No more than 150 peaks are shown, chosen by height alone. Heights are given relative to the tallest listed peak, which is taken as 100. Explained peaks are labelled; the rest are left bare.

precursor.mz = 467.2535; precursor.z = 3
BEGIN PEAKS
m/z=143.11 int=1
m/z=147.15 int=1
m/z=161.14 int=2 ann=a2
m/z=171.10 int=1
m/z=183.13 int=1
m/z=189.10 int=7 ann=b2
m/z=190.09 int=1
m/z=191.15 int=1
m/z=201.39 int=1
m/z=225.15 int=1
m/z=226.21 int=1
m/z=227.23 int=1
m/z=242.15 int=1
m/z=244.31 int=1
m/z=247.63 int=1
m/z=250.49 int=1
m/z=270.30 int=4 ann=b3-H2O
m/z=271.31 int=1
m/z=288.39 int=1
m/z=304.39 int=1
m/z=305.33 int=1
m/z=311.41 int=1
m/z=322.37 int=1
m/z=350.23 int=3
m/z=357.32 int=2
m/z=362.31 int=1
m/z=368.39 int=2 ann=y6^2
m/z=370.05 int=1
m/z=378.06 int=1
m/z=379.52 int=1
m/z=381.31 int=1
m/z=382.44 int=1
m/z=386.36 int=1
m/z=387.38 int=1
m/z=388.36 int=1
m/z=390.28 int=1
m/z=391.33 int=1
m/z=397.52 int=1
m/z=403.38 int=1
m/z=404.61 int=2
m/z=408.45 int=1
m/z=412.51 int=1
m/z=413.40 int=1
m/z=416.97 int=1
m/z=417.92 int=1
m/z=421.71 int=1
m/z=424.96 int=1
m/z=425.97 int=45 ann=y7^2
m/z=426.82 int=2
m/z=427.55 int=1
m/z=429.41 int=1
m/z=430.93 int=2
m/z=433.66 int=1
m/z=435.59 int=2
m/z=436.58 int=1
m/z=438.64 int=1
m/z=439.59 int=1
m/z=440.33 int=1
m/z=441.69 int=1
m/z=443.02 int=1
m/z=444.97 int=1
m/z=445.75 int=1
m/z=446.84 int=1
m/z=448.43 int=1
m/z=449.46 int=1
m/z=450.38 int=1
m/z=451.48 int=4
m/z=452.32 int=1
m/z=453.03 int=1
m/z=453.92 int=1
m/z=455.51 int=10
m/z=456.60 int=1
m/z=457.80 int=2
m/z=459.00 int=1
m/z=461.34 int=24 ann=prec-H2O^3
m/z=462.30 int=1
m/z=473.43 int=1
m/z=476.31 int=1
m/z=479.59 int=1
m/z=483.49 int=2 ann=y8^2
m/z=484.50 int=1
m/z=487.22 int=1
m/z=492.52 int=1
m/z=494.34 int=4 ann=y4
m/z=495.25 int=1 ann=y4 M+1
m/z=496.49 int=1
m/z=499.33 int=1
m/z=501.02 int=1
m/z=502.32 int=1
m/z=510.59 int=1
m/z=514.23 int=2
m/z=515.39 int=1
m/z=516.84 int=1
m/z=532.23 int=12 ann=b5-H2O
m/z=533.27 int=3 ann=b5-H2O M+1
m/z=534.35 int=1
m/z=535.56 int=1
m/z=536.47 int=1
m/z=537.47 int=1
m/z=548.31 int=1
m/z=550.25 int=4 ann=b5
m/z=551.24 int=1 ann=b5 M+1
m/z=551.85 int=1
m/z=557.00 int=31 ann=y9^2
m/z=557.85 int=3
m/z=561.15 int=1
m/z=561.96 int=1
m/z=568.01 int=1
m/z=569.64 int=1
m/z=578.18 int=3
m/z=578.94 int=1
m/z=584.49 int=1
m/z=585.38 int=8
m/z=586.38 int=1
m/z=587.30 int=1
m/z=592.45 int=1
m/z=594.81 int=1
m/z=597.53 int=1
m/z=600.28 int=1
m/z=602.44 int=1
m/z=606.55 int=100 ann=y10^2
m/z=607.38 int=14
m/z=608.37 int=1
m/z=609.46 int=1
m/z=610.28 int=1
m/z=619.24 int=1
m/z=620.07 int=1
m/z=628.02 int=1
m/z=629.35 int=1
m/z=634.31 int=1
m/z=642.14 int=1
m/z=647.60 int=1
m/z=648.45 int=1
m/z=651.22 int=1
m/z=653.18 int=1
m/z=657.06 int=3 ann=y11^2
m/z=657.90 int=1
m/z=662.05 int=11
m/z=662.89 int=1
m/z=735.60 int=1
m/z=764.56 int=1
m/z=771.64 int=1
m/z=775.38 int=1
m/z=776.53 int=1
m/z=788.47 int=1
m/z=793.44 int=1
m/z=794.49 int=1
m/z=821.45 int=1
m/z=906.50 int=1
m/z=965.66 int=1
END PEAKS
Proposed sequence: STVFDDKILSFK
Estimated probability: 0.99
Mods: none
Molecular formula: C65H102N14O20
Monoisotopic mass: 1398.7395 Da
Error: -0.6 ppm
Share of listed intensity explained: 65%

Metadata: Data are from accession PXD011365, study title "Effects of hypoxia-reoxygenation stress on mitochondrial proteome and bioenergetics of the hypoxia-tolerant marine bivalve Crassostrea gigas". The sample material stems from Magallana gigas. Sample details: material: gill mitochondria; extract: phosphoprotein-enriched mitochondrial proteins. Digestion was done with trypsin. Fragment masses are of low resolution, good to about 0.5 m/z.